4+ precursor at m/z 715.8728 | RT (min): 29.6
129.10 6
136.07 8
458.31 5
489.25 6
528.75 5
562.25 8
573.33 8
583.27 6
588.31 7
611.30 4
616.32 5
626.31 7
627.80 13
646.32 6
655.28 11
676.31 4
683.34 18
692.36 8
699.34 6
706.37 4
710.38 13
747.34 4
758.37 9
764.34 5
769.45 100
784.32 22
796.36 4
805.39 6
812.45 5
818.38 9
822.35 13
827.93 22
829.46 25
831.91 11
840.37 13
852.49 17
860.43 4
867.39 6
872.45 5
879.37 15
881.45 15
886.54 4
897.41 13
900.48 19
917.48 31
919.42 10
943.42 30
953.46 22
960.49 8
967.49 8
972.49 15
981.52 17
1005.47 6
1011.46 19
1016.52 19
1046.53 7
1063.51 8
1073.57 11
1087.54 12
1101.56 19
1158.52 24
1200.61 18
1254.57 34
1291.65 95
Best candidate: KMTQVQLAQAVNEKPQIIQEYESGK (fairly high, 90%)
Formula: C124H206N34O41S
Theoretical neutral mass: 2859.4800 Da
Error: -6.3 ppm
Bonds covered: 11 of 24
Neutral mass: 2859.462 Da
Assigned peaks:
129.10 6 y1-H2O
136.07 8 imm. Y
458.31 5 unassigned
489.25 6 b4
528.75 5 unassigned
562.25 8 unassigned
573.33 8 unassigned
583.27 6 y5
588.31 7 b5
611.30 4 unassigned
616.32 5 unassigned
626.31 7 unassigned
627.80 13 unassigned
646.32 6 y11++
655.28 11 unassigned
676.31 4 unassigned
683.34 18 unassigned
692.36 8 unassigned
699.34 6 b6-NH3
706.37 4 unassigned
710.38 13 y12++
747.34 4 unassigned
758.37 9 unassigned
764.34 5 unassigned
769.45 100 unassigned
784.32 22 unassigned
796.36 4 unassigned
805.39 6 unassigned
812.45 5 unassigned
818.38 9 unassigned
822.35 13 y7-H2O
827.93 22 unassigned
829.46 25 b7
831.91 11 y14++
840.37 13 y7
852.49 17 unassigned
860.43 4 unassigned
867.39 6 unassigned
872.45 5 y15-H2O++
879.37 15 unassigned
881.45 15 y15++
886.54 4 unassigned
897.41 13 unassigned
900.48 19 b8
917.48 31 unassigned
919.42 10 unassigned
943.42 30 unassigned
953.46 22 y8
960.49 8 unassigned
967.49 8 unassigned
972.49 15 y17-NH3++
981.52 17 unassigned
1005.47 6 unassigned
1011.46 19 unassigned
1016.52 19 y18++
1046.53 7 unassigned
1063.51 8 unassigned
1073.57 11 unassigned
1087.54 12 unassigned
1101.56 19 unassigned
1158.52 24 unassigned
1200.61 18 unassigned
1254.57 34 unassigned
1291.65 95 y11

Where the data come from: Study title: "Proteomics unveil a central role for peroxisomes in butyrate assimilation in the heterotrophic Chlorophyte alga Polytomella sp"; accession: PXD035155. Origin (species): Polytomella sp. SAG 198.80. Recorded for this sample: strain: SAG 198.80; material: cells; medium: HAP medium with acetate (1 gC/L); time: exponential growth phase. The digest was prepared with trypsin. Tandem mass spectra were obtained on Q Exactive HF.